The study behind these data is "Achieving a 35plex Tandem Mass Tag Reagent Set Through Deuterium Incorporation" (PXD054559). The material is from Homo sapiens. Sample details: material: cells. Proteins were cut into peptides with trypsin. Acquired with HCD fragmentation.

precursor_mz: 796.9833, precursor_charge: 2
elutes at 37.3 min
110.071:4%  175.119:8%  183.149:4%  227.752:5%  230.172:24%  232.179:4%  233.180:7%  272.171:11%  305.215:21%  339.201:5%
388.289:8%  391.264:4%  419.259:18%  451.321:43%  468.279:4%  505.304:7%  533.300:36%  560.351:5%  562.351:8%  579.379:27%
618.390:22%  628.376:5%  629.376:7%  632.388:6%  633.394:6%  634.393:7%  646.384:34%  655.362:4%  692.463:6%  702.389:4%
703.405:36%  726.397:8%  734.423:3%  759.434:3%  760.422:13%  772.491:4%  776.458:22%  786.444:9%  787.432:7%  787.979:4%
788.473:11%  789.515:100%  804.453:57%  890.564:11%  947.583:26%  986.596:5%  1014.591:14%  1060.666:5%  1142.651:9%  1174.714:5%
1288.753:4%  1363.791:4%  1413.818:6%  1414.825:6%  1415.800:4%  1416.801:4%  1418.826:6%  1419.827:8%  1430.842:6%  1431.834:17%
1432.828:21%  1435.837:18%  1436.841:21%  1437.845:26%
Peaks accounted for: 451.321 [y1] | 579.379 [y2] | 692.463 [y3] | 789.515 [y4] | 890.564 [y5] | 947.583 [y6] | 1060.666 [y7] | 1174.714 [y8] | 419.259 [b1] | 533.300 [b2] | 646.384 [b3] | 703.405 [b4] | 804.453 [b5] | 1014.591 [b7] | 1142.651 [b8] | 562.351 [y2-NH3] | 772.491 [y4-NH3] | 628.376 [b3-H2O] | 786.444 [b5-H2O] | 787.432 [b5-NH3] | 391.264 [a1] | 505.304 [a2] | 618.390 [a3] | 776.458 [a5] | 986.596 [a7] | 787.979 [prec-H2O 2+] | 788.473 [prec-NH3 2+] | 339.201 [int(PLQ)] | 305.215 [whole tag]
Likeliest peptide: [+304.2071]-NNLGTPLQK[+304.2071]
Chance of being right: 99%
Alternative assignments: none close
PTMs: a TMTpro tag on the N-terminus and a TMTpro tag on K9; Molecular formula: C58[13C]14H123N15[15N]4O20; Precursor error: -1.4 ppm; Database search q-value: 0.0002; Protein: G patch domain-containing protein 8 (GPATCH8, Q9UKJ3); Precursor neutral mass: 1591.952 Da